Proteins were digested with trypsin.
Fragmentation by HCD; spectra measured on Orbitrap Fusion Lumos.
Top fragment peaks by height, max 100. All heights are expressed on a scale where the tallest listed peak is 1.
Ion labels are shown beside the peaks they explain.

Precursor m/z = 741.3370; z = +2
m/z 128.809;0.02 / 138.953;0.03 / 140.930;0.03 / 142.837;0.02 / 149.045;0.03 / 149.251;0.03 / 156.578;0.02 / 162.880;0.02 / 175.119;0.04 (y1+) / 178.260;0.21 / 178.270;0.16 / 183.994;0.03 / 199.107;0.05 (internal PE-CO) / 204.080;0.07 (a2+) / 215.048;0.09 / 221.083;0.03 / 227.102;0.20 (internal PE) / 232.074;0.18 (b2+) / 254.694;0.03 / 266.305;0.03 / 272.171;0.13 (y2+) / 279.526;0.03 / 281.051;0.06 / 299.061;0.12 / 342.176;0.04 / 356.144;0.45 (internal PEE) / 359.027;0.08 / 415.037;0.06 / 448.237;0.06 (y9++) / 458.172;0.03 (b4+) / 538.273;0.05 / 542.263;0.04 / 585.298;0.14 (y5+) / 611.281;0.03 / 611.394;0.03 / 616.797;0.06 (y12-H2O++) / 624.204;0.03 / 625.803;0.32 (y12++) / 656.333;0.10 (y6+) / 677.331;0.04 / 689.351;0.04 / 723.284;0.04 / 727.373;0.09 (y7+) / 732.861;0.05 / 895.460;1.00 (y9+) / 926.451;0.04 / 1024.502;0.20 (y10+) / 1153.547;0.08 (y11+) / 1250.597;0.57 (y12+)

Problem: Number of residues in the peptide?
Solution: Its length is 14 residues.

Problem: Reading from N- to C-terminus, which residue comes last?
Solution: It is arginine (R).

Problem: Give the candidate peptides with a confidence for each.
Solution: AC[Carbamidomethyl]PEEPAAASPEPR
Confidence in the match: 99%
Not ruled out: none found